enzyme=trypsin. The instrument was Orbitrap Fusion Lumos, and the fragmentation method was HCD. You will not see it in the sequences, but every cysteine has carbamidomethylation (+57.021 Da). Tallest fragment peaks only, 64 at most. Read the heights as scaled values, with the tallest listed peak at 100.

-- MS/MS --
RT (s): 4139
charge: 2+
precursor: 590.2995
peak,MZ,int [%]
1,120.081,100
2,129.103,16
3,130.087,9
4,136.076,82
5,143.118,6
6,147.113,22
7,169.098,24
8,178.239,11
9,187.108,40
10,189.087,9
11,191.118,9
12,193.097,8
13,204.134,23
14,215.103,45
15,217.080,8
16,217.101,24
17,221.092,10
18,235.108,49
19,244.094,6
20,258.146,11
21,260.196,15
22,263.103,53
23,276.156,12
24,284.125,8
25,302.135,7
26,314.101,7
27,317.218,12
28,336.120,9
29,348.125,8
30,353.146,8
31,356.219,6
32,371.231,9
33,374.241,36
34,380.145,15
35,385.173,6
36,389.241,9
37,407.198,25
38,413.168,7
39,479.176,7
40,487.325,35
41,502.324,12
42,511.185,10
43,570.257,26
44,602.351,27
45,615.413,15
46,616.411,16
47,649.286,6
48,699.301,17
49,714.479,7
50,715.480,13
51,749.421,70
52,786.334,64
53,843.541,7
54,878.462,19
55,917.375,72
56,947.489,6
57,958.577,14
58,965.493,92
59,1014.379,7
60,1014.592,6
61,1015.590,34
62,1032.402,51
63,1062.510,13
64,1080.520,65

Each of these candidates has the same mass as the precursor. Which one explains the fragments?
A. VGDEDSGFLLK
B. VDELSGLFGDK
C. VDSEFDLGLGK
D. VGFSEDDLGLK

VDSEFDLGLGK, candidate C. Matched b and y ions stand at 3 for A, 4 for B, 12 for C and 4 for D.

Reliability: high, 99%
Labelled peaks: imm(F) = 120.081 | y9 = 965.493 | y7 = 749.421 | y10 = 1080.520 | b2 = 215.103 | a2 = 187.108 | y4 = 374.241 | y5 = 487.325 | y6 = 602.351 | y2 = 204.134 | y1 = 147.113 | y8 = 878.462 | y1-H2O = 129.103 | y10-H2O = 1062.510 | y3 = 317.218 | y1-NH3 = 130.087 | internal-SE-CO = 189.087 | b3-H2O = 284.125 | internal-SE = 217.080 | internal-DSEF = 479.176 | b4-H2O = 413.168 | b3 = 302.135 | y9-H2O = 947.489
Likely interfering peptide: FDMSEYMEK (2+), giving b2 = 263.103 | y2 = 276.156 | y3 = 407.198 | y4 = 570.257 | y5 = 699.301 | y6 = 786.334 | y7 = 917.375 | y8 = 1032.402